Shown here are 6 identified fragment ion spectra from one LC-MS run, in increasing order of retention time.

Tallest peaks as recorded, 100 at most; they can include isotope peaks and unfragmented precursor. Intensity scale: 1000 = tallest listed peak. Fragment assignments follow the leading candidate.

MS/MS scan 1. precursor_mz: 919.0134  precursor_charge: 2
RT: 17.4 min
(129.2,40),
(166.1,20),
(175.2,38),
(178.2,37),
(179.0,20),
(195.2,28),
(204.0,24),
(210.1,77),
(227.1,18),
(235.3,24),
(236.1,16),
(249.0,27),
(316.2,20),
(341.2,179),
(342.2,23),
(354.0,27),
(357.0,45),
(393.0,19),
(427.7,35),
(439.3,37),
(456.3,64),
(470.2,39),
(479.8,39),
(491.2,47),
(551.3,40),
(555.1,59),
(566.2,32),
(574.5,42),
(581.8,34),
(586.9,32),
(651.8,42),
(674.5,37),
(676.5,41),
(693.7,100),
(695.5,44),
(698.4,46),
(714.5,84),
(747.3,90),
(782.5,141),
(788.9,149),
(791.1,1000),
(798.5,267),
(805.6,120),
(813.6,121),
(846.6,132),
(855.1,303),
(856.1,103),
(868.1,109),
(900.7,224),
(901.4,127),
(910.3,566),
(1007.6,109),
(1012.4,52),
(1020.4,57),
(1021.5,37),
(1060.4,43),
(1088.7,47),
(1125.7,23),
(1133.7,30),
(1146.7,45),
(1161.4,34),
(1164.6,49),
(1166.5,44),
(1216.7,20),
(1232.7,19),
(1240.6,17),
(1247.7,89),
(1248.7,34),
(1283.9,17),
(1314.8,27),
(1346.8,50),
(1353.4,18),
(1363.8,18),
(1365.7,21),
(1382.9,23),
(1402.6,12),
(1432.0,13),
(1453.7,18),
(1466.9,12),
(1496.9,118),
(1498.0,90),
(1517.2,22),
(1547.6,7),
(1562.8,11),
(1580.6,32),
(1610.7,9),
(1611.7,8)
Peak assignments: 204.0 (y2 +GK), 341.2 (y3 +H), 456.3 (y4 +D), 555.1 (y5 +V), 1133.7 (y11), 1247.7 (y12 +N), 1346.8 (y13 +V), 791.1 (y15++ +PH), 855.1 (y16++ +K), 491.2 (b4), 1088.7 (b10), 1496.9 (b14), 129.2 (y1-H2O), 439.3 (y4-NH3), 676.5 (a6), 910.3 (prec-H2O++), 1248.7 (y12 isotope), 1498.0 (b14 isotope)
Call: KKPHVNIGTIGHVDHGK
ID confidence: firm, 99%
Elemental formula: C81H133N27O22; Precursor error: +0.2 ppm; Order not shown by the fragments: P3-H4, I7-I10, G11-H12, G16-K17

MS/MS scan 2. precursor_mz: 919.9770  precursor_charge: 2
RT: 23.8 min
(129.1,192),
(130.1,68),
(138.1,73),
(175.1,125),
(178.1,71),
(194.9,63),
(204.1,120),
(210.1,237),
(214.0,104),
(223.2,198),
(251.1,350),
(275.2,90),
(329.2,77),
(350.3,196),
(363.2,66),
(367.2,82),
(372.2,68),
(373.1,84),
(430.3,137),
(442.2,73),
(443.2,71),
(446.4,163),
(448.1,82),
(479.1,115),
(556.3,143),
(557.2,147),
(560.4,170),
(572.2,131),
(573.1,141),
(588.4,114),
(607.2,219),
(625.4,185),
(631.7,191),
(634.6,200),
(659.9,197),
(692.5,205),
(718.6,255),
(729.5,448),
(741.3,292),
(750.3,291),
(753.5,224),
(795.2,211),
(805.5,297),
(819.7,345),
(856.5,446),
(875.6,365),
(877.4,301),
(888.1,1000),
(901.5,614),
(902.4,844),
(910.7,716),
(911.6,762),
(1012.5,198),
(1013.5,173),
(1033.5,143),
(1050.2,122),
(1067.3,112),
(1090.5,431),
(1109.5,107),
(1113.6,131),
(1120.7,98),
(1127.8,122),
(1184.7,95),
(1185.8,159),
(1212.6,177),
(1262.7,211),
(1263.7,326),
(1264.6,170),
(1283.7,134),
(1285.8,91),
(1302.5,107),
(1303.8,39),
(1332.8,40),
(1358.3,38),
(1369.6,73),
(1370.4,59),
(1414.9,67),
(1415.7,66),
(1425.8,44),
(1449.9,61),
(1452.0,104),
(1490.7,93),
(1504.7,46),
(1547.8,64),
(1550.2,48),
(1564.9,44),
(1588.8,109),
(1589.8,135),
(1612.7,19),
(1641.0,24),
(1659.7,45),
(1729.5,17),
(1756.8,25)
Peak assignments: 275.2 (y2 +KK), 556.3 (y5 +PAL), 856.5 (y8 +NDA), 1012.5 (y10 +GV), 1127.8 (y11 +D), 1184.7 (y12 +G), 1285.8 (y13 +T), 1588.8 (y16 +VGM[+15.9949]), 795.2 (y16++), 251.1 (b2 +HI), 350.3 (b3 +V), 1212.6 (b12), 1283.7 (b13 +A), 1564.9 (b16 +PAL), 129.1 (y1-H2O), 442.2 (y4-NH3), 1109.5 (y11-H2O), 1547.8 (b16-NH3), 223.2 (a2), 910.7 (prec-H2O++)
Call: HIVGM[+15.9949]TGDGVNDAPALKK
ID confidence: firm, 99%
Elemental formula: C78H131N23O26S; Precursor error: +2.1 ppm; Order not shown by the fragments: H1-I2, G4-M5, G9-V10, N11-D12, P14-L16

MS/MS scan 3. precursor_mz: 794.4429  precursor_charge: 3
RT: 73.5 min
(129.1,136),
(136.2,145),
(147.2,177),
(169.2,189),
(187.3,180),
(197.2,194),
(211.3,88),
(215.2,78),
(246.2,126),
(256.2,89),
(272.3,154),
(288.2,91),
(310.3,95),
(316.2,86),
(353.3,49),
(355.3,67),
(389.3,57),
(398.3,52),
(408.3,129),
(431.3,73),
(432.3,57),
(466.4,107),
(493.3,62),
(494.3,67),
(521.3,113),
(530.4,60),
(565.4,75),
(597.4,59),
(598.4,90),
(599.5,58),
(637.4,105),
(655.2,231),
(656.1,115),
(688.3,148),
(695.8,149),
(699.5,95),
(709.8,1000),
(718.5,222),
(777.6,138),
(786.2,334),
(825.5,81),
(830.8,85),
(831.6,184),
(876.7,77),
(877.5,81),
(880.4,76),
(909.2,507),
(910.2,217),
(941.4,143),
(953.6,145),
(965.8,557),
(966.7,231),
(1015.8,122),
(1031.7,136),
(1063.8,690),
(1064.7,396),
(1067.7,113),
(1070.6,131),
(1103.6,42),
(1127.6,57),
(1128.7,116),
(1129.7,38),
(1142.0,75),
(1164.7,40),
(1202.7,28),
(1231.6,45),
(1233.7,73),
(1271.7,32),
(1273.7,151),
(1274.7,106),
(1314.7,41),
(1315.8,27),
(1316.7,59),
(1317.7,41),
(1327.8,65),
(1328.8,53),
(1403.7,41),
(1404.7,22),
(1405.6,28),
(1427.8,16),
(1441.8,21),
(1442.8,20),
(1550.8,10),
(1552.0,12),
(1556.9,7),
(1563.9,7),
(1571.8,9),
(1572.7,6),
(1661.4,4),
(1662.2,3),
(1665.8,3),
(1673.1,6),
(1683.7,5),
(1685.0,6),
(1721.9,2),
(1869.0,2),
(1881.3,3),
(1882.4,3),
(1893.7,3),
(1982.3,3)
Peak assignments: 147.2 (y1 +K), 246.2 (y2 +V), 699.5 (y6), 521.3 (y14+++), 830.8 (y15++ +V), 880.4 (y16++ +V), 909.2 (y17++ +G), 965.8 (y18++ +L), 1063.8 (y20++ +PV), 709.8 (y20+++), 1142.0 (y22++ +GV), 256.2 (b3 +VGV), 353.3 (b4 +P), 565.4 (b6 +VL), 1067.7 (y10-NH3), 129.1 (a2 or y1-H2O)
Call: VGVPVLGVVENM[+15.9949]SGLSQPLKDVK
ID confidence: firm, 98%
Elemental formula: C105H181N27O33S; Precursor error: +1.4 ppm; Order not shown by the fragments: G2-V3, E10-Q17, P18-D21

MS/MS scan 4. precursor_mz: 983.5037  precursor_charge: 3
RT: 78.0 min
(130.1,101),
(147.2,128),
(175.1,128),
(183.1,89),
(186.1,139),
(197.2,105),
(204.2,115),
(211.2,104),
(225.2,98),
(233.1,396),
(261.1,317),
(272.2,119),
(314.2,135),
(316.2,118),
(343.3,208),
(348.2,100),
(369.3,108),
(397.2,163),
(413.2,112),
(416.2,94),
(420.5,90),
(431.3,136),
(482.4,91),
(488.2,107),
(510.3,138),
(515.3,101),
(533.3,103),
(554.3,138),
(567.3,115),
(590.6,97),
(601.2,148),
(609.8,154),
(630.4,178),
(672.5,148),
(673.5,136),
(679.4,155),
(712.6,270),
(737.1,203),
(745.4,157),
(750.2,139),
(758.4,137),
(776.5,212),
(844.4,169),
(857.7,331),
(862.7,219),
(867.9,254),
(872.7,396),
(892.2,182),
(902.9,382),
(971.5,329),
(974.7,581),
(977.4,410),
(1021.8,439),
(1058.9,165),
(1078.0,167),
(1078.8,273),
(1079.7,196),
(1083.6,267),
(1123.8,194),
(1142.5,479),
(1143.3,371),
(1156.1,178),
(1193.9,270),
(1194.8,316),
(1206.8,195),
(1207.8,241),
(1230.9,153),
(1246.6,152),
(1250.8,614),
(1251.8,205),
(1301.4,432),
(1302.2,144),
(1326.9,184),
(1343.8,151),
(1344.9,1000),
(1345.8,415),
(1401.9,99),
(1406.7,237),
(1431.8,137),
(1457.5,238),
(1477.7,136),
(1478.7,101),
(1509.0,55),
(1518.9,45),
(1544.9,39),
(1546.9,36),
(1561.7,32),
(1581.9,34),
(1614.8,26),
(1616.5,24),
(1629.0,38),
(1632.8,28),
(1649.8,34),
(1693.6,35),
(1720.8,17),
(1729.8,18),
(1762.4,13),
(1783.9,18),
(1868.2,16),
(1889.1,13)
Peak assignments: 147.2 (y1 +K), 630.4 (y6), 737.1 (y14++), 844.4 (y16++ +TI), 1021.8 (y20++), 1078.0 (y21++ +I), 1142.5 (y22++ +E), 1250.8 (y24++ +SE), 1301.4 (y25++ +T), 1344.9 (y26++ +S), 261.1 (b2 +M[+15.9949]I), 348.2 (b3 +S), 1401.9 (b27++), 130.1 (y1-NH3), 314.2 (y3-NH3), 431.3 (b4-H2O), 1546.9 (b15-NH3), 233.1 (a2), 872.7 (y17++ or y8)
Call: M[+15.9949]ISTSEEIAQVGTISANGDREIGELIAK
ID confidence: firm, 98%
Elemental formula: C123H210N34O47S; Precursor error: +2.9 ppm; Order not shown by the fragments: M1-I2, S5-E6, A9-G12, T13-I14, S15-I22, G23-A27

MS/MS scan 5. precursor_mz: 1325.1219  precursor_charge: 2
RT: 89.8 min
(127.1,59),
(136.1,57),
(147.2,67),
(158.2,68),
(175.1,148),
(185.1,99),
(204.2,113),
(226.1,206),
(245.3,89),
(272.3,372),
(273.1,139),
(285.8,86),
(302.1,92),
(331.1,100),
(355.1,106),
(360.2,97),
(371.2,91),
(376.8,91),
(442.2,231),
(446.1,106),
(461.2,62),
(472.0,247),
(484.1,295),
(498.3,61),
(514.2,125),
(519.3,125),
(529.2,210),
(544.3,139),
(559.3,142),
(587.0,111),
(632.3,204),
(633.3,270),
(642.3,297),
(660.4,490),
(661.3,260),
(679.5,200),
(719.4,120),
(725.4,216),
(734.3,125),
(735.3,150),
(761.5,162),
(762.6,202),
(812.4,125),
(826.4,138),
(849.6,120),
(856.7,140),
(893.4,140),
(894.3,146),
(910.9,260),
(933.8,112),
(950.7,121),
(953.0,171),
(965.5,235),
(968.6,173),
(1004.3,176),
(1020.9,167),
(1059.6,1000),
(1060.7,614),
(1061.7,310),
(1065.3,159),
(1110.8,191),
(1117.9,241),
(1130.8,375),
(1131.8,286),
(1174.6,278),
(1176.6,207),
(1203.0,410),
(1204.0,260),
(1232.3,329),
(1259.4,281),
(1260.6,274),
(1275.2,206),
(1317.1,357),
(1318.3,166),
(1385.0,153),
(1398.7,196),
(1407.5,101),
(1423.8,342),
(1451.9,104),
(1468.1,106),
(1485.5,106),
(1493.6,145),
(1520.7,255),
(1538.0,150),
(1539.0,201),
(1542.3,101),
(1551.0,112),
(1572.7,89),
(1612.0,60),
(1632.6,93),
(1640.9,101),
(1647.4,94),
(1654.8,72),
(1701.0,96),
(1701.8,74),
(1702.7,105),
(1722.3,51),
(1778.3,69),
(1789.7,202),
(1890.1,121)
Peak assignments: 175.1 (y1 +R), 272.3 (y2 +P), 442.2 (y4 +GL), 734.3 (y6 +EY), 849.6 (y7 +D), 1059.6 (y9 +PI), 1130.8 (y10 +A), 1538.0 (y13 +DYE), 1701.0 (y14 +Y), 1203.0 (y21++), 660.4 (b7), 761.5 (b8 +T), 158.2 (y1-NH3), 1520.7 (y13-NH3), 529.2 (b6-H2O), 642.3 (b7-H2O), 1572.7 (b15-H2O), 519.3 (a6), 632.3 (a7), 136.1 (immonium Y), 661.3 (b7 isotope), 1060.7 (y9 isotope), 1131.8 (y10 isotope), 1701.8 (y14 isotope)
Call: TSGGPFITTSYDYEAPIDEYGLPR
ID confidence: firm, 99%
Elemental formula: C120H173N27O41; Precursor error: +0.4 ppm; Order not shown by the fragments: T1-G3, G4-I7, T9-S10, D12-E14, P16-I17, E19-Y20, G21-L22

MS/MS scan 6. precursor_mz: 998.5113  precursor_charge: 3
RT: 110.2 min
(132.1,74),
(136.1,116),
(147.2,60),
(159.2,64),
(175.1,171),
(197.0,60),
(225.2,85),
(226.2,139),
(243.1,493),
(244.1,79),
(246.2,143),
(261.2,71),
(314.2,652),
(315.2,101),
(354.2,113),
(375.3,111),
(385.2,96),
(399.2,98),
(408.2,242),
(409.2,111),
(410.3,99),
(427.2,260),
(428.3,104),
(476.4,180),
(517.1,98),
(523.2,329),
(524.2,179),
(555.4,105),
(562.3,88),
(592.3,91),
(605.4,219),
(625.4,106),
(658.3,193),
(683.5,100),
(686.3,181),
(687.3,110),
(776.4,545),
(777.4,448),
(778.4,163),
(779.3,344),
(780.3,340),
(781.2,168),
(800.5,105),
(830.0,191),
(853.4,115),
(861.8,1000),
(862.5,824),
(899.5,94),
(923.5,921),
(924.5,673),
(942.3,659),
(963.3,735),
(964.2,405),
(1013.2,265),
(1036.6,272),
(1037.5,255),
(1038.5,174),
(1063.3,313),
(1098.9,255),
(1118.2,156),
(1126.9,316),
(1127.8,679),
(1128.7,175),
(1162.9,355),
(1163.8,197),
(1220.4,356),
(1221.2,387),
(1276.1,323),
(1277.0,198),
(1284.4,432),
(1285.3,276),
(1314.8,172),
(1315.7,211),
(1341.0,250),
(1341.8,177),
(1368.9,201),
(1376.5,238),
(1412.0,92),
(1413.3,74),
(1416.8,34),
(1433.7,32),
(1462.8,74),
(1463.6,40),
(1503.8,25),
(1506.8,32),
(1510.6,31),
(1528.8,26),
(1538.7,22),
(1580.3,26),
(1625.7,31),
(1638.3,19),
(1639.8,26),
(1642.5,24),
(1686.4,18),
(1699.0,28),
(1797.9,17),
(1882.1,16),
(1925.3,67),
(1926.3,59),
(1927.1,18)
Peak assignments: 147.2 (y1 +K), 476.4 (y8++), 1639.8 (y14), 963.3 (y17++ +PTS), 1063.3 (y19++ +TV), 1098.9 (y20++ +A), 1126.9 (y21++ +G), 1162.9 (y22++ +A), 1220.4 (y23++ +D), 1284.4 (y24++ +Q), 1341.0 (y25++ +L), 1376.5 (y26++ +A), 243.1 (b2 +NQ), 314.2 (b3 +A), 427.2 (b4 +L), 555.4 (b5 +Q), 1118.2 (y21-H2O++), 225.2 (b2-H2O), 226.2 (b2-NH3), 1797.9 (b18-NH3), 399.2 (a4), 428.3 (b4 isotope)
Call: NQALQDAGATVPTSFEALEVAIKETFDK
ID confidence: good, 90%
Elemental formula: C132H209N33O46; Precursor error: +3.0 ppm; Order not shown by the fragments: N1-Q2, T10-V11, P12-S14, F15-V20, A21-D27

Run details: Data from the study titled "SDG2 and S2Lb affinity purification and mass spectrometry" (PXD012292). Sample: Arabidopsis thaliana. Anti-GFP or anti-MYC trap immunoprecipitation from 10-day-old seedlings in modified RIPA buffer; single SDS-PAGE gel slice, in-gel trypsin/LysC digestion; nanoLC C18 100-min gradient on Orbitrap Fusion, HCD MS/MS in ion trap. Digestion: trypsin. MS instrument: Orbitrap Fusion. Fragment m/z values are accurate only to about 0.5.